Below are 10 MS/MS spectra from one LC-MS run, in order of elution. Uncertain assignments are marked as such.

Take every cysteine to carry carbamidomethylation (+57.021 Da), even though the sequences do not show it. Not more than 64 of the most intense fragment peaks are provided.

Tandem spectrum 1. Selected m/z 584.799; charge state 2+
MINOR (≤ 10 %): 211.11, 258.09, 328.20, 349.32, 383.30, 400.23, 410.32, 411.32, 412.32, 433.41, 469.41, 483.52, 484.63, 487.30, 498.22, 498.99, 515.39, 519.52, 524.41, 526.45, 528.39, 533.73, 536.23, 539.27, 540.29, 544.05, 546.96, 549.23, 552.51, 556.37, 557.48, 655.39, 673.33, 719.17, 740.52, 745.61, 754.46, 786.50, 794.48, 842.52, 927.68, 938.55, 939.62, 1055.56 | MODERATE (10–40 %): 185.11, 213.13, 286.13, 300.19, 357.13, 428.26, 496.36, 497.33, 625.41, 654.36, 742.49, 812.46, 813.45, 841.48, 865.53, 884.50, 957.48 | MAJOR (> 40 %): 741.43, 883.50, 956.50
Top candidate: DGIAASASFTTK
Match confidence: 0.95
Runners-up: none close
Calculated mass: 1167.5772 Da; Taxon: Mesomycoplasma hyopneumoniae
Interpreted peaks: y3 at 349.32 | y4 at 496.36 | y6 at 654.36 | y7 at 741.43 | y8 at 812.46 | y9 at 883.50 | b3 at 286.13 | b4 at 357.13 | b5 at 428.26 | b6 at 515.39 | b8 at 673.33 | y8-H2O at 794.48 | y9-H2O at 865.53 | b5-H2O at 410.32 | a3 at 258.09 | a5 at 400.23 | a6 at 487.30 | y7 isotope at 742.49 | y8 isotope at 813.45 | y9 isotope at 884.50

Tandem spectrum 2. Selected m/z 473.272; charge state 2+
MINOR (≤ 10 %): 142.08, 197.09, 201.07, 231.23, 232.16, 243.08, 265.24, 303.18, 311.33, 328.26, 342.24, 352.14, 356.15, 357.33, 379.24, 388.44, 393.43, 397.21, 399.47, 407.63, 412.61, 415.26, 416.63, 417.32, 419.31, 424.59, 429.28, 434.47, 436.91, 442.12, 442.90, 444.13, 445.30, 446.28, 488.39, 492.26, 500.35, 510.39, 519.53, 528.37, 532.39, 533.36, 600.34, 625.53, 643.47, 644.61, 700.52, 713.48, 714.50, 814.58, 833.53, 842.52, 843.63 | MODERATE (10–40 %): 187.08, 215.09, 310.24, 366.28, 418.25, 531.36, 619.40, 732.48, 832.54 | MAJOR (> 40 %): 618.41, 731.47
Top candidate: ITISIQDR
Match confidence: 0.90
Runners-up: none close
Calculated mass: 944.5291 Da; Taxon: Mesomycoplasma hyopneumoniae
Interpreted peaks: y3 at 418.25 | y4 at 531.36 | y5 at 618.41 | y6 at 731.47 | y6++ at 366.28 | y7 at 832.54 | b2 at 215.09 | b4 at 415.26 | b5 at 528.37 | y5-H2O at 600.34 | y6-H2O at 713.48 | y7-H2O at 814.58 | b2-H2O at 197.09 | b3-H2O at 310.24 | b4-H2O at 397.21 | b5-H2O at 510.39 | a2 at 187.08 | a5 at 500.35 | y3 isotope at 419.31 | y4 isotope at 532.39 | y5 isotope at 619.40 | y6 isotope at 732.48 | y7 isotope at 833.53

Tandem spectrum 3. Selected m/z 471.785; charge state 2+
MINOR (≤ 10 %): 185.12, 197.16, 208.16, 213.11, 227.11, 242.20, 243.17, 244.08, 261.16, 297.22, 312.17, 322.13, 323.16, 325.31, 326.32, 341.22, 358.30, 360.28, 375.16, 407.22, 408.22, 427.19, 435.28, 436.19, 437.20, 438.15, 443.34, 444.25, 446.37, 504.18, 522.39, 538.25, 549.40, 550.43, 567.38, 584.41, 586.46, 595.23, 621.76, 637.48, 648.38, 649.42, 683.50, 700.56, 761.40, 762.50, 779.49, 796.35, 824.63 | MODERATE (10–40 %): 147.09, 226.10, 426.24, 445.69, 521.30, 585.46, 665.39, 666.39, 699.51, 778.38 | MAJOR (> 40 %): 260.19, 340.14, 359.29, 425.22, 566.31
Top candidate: ENNLLVLK
Match confidence: 0.90
Runners-up: none close
Calculated mass: 941.5546 Da; Taxon: Mesomycoplasma hyopneumoniae
Interpreted peaks: y1 at 147.09 | y2 at 260.19 | y3 at 359.29 | y5 at 585.46 | y6 at 699.51 | b2 at 244.08 | b3 at 358.30 | b5 at 584.41 | b6 at 683.50 | y2-H2O at 242.20 | b2-H2O at 226.10 | b3-H2O at 340.14 | b5-H2O at 566.31 | b6-H2O at 665.39 | b7-H2O at 778.38 | y3 isotope at 360.28 | b5-H2O isotope at 567.38 | y5 isotope at 586.46 | y6 isotope at 700.56

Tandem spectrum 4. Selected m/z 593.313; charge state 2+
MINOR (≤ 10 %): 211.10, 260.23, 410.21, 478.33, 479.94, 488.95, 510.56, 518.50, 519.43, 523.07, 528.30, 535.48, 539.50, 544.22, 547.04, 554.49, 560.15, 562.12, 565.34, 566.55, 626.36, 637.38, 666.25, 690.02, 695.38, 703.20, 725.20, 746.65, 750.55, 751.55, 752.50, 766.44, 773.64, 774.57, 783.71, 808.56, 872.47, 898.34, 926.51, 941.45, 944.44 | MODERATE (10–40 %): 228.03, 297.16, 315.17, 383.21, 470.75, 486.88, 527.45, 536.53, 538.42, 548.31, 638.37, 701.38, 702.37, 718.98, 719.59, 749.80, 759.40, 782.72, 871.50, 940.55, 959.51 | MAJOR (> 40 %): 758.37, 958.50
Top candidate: LNSLGYYDLK
Match confidence: 0.99
Runners-up: none close
Calculated mass: 1184.6077 Da; Taxon: Mesomycoplasma hyopneumoniae
Interpreted peaks: y2 at 260.23 | y4 at 538.42 | y5 at 701.38 | y6 at 758.37 | y7 at 871.50 | y8 at 958.50 | y8++ at 479.94 | b2 at 228.03 | b3 at 315.17 | b8 at 926.51 | b2-NH3 at 211.10 | b3-H2O at 297.16 | b4-H2O at 410.21 | y4 isotope at 539.50 | y6 isotope at 759.40 | y7 isotope at 872.47 | y8 isotope at 959.51

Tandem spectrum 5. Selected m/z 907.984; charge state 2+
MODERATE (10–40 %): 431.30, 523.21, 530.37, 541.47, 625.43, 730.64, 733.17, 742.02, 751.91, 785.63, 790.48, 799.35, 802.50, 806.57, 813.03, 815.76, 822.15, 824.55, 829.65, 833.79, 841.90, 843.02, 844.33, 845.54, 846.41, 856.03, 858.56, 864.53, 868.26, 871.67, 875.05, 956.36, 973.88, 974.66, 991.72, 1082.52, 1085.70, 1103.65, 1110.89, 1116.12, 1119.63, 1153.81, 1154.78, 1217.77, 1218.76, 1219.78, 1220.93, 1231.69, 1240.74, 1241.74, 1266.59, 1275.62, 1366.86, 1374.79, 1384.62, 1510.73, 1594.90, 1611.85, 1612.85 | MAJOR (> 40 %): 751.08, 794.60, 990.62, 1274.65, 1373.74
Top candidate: no reliable match

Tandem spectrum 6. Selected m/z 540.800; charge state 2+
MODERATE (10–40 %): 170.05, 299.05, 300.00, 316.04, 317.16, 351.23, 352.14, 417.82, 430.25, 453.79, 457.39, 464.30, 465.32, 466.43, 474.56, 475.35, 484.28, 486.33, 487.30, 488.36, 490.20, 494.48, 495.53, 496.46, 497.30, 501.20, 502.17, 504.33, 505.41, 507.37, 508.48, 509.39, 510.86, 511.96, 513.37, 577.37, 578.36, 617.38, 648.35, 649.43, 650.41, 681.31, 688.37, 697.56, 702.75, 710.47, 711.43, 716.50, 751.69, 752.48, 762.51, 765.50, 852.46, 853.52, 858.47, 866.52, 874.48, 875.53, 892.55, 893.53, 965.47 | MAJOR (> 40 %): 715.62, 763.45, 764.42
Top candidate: not identified

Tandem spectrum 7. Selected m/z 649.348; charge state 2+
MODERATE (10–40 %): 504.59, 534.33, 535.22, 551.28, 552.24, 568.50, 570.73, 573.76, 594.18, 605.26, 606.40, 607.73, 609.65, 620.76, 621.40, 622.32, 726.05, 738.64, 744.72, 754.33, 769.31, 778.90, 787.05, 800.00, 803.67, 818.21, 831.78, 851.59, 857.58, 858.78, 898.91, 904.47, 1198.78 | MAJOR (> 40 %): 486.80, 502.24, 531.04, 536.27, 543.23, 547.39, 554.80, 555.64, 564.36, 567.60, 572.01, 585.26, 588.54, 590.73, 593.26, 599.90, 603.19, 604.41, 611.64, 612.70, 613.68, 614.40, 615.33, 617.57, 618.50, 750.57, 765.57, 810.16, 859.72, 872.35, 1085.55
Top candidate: no reliable match

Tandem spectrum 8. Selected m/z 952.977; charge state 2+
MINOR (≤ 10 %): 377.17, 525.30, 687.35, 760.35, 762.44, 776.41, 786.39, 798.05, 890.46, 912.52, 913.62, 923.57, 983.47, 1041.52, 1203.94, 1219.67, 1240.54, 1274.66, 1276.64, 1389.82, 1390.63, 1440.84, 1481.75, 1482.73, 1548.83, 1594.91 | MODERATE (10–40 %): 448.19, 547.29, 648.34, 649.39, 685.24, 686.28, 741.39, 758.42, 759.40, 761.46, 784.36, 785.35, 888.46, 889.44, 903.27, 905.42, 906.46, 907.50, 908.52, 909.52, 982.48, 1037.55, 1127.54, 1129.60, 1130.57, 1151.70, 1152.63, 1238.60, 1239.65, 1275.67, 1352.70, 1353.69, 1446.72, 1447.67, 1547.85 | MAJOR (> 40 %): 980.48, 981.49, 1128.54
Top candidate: YFLENSNEFLTVATTR
Match confidence: 0.99
Runners-up: none close
Calculated mass: 1903.9316 Da; Taxon: Mesomycoplasma hyopneumoniae
Interpreted peaks: y3 at 377.17 | y4 at 448.19 | y5 at 547.29 | y6 at 648.34 | y7 at 761.46 | y8 at 908.52 | y9 at 1037.55 | y10 at 1151.70 | y11 at 1238.60 | y12 at 1352.70 | y13 at 1481.75 | y13++ at 741.39 | y14 at 1594.91 | y14++ at 798.05 | b8-NH3 at 980.48 | b9-NH3 at 1127.54 | b12-NH3 at 1440.84 | a4 at 525.30 | y7 isotope at 762.44 | y8 isotope at 909.52 | y10 isotope at 1152.63 | y11 isotope at 1239.65 | y12 isotope at 1353.69 | y13 isotope at 1482.73

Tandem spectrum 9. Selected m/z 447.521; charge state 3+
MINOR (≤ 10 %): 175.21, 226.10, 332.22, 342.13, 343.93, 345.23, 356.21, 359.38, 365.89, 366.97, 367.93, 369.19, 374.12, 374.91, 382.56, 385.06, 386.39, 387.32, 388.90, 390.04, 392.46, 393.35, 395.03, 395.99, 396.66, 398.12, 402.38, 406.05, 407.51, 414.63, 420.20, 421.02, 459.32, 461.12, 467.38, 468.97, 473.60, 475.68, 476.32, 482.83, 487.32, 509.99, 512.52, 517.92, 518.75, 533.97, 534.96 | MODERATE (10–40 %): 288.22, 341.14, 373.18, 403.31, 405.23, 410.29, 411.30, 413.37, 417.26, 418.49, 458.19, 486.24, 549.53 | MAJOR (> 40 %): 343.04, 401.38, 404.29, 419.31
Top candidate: no confident match

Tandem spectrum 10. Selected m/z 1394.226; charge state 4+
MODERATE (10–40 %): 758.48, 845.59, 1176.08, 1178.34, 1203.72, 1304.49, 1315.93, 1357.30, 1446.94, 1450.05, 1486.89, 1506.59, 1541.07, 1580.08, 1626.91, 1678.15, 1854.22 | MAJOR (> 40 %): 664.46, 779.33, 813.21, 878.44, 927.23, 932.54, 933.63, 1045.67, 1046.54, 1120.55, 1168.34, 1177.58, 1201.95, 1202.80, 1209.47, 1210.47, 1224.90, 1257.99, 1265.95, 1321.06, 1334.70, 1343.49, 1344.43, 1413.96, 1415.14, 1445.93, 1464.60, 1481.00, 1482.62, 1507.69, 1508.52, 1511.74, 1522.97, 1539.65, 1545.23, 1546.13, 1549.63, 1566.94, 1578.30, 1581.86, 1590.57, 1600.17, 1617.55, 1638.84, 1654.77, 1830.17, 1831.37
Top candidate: unassigned

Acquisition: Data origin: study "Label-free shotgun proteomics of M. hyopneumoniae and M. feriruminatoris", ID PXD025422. Organisms in this study: Mesomycoplasma hyopneumoniae 232 and Mycoplasma feriruminatoris. Sample conditions: strain: 232; material: cells; medium: Hayflick medium without glucose with 0.5% sodium pyruvate; time: 48 h growth. enzyme=trypsin. Which instrument and fragmentation? LTQ Orbitrap Velos and CID. Expect fragment mass errors of up to 0.5 m/z.